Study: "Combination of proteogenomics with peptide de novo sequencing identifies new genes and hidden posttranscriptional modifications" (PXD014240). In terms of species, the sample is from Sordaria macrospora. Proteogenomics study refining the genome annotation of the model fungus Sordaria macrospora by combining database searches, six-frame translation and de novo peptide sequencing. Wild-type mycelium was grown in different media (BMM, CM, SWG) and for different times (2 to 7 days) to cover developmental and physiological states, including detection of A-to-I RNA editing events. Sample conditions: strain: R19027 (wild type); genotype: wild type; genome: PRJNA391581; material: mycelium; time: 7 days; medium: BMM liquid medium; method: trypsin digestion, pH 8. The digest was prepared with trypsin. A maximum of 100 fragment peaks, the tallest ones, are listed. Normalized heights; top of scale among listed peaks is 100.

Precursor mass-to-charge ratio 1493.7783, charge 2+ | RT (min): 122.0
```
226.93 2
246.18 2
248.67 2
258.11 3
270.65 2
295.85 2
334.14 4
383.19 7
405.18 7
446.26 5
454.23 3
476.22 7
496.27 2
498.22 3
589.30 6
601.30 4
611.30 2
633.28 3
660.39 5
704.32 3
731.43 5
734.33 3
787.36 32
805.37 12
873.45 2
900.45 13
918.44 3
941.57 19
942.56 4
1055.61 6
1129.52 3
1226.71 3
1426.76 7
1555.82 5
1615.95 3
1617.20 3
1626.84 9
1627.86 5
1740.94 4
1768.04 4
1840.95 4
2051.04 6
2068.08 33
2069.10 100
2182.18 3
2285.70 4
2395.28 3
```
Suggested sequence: AFADALDTIPMTLAENSGLNPIATLAEVK, 0.98
Modifications: none; Elemental formula: C132H216N32O44S; Theoretical neutral mass: 2985.5369 Da; Explained intensity: 69%; Backbone bonds with an ion: 15 of 28; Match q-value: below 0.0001; Protein: T-complex protein 1 subunit epsilon (SMACR_06155, A0A8S8ZFU0); Taxon: Sordaria macrospora; Precursor neutral mass: 2985.542 Da; Stretches of unproven order: A1-D4, P10-L13, N16-L19, P21-I22, T24-L25, A26-E27, V28-K29
Peak identities: y2 246.18, internal ADA 258.11, internal FAD 334.14, b4 405.18, y4 446.26, b5 476.22, b6 589.30, y6 660.39, b7 704.32, y7 731.43, b8-H2O 787.36, b8 805.37, b9-H2O 900.45, b9 918.44, y9 941.57, y10 1055.61, y14 1426.76, y15 1555.82, y16 1626.84, y20 2069.10, y21 2182.18